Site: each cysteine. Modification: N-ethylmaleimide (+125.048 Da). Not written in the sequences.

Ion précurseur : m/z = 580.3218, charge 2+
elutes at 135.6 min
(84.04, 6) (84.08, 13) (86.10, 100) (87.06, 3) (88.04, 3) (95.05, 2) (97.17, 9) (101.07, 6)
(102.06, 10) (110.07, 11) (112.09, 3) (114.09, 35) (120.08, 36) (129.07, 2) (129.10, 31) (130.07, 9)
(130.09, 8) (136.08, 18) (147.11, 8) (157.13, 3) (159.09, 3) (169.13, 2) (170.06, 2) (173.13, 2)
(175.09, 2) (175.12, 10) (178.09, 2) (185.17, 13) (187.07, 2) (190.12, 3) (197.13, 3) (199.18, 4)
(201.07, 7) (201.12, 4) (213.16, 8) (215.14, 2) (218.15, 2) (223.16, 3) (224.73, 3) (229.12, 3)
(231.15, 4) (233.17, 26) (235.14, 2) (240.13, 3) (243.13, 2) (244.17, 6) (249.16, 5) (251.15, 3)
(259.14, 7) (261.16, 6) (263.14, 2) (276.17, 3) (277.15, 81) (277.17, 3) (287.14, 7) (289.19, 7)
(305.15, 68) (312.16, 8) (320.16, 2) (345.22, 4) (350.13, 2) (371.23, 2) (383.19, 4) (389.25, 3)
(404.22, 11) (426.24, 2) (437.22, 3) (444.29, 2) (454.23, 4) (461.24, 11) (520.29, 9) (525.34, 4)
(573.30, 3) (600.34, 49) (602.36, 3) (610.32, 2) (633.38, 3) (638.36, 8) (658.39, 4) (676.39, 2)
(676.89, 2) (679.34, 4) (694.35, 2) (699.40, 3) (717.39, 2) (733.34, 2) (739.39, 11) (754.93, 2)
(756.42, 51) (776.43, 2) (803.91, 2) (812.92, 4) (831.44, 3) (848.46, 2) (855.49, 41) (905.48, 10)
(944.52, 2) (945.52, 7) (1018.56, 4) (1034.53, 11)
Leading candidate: [Acetyl]-VYVGVPVDAAK, probability 0.85
Formula: C54H86N12O16
Precursor mass error: +0.5 ppm
Intensity explained: 51%
Cleavages seen: 9 of 10
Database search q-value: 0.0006
Protein match: Filamin-A (cher, Q9VEN1)
Position in protein: 732-742
Neutral mass: 1158.629 Da
Order taken from the database: P6-V7
Interpreted peaks: {"147.11": "y1 +K", "218.15": "y2 +A", "289.19": "y3 +A", "600.34": "y6 +PVD", "699.40": "y7 +V", "855.49": "y9 +VG", "1018.56": "y10 +Y", "305.15": "b2 +[Acetyl]-VY", "404.22": "b3 +V", "461.24": "b4 +G", "756.42": "b7 +VPV", "129.10": "y1-H2O", "130.09": "y1-NH3", "201.12": "y2-NH3", "287.14": "b2-H2O", "114.09": "a1", "277.15": "a2", "169.13": "internal VP-CO", "187.07": "internal DA", "197.13": "internal VP", "235.14": "internal YV-CO", "263.14": "internal YV", "312.16": "internal PVD", "320.16": "internal YVG", "383.19": "internal PVDA", "454.23": "internal PVDAA", "84.08": "imm(K-NH3)", "88.04": "imm(D)", "136.08": "imm(Y)"}

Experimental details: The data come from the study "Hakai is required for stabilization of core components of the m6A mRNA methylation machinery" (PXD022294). Taxonomy: Drosophila melanogaster. The sample: strain: S2R+; material: cells; genotype: control knockdown (lacZ dsRNA). Digestion protease: trypsin. Instrument: Q Exactive Plus, HCD.